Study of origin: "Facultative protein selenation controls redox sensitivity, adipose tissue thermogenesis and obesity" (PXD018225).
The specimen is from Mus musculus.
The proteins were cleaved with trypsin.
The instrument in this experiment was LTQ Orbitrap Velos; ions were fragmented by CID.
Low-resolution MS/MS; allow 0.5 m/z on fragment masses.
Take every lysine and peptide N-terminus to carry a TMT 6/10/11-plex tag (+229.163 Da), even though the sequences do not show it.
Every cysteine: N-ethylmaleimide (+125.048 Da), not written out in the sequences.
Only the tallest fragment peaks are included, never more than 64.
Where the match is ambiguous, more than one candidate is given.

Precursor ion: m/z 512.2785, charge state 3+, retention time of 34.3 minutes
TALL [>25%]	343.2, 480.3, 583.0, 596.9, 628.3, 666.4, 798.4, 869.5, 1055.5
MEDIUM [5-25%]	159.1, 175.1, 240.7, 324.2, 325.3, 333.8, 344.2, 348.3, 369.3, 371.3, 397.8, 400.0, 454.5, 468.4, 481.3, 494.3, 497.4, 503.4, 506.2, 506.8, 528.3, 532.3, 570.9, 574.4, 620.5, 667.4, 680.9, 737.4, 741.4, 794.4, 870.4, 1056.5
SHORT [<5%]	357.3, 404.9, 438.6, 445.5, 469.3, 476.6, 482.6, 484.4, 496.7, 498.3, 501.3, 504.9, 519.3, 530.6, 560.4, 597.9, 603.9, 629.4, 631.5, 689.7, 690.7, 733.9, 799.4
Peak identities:
y1: 175.1
y3: 343.2
y4: 480.3
y4^2: 240.7
y5: 666.4
y5^2: 333.8
y6: 737.4
y6^2: 369.3
y7: 794.4
y7^2: 397.8
y8^2: 454.5
y10^2: 603.9
b3: 628.3
b4: 741.4
b5: 798.4
b5^2: 400.0
b6: 869.5
b7: 1055.5
b7^2: 528.3
b8^2: 596.9
b10^2: 680.9
b7-H2O^2: 519.3
y3-H2O or y5-NH3^2: 325.3
parent-H2O^3: 506.2
imm W: 159.1
y4 13C: 481.3
b3 13C: 629.4
y5 13C: 667.4
b5 13C: 799.4
b6 13C: 870.4
b7 13C: 1056.5
Sequences that fit:
1. VACIGAWHPAR (0.99)
Modifications: only the fixed ones
Molecular formula: C67[13C]4H108N19[15N]O16S
Calculated monoisotopic mass: 1533.8077 Da
Mass error: +3.9 ppm
Share of listed intensity explained: 78%
Bonds covered: 8 of 10
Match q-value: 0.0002
Precursor neutral mass: 1533.814 Da
Order taken from the database: A2-C3, P9-A10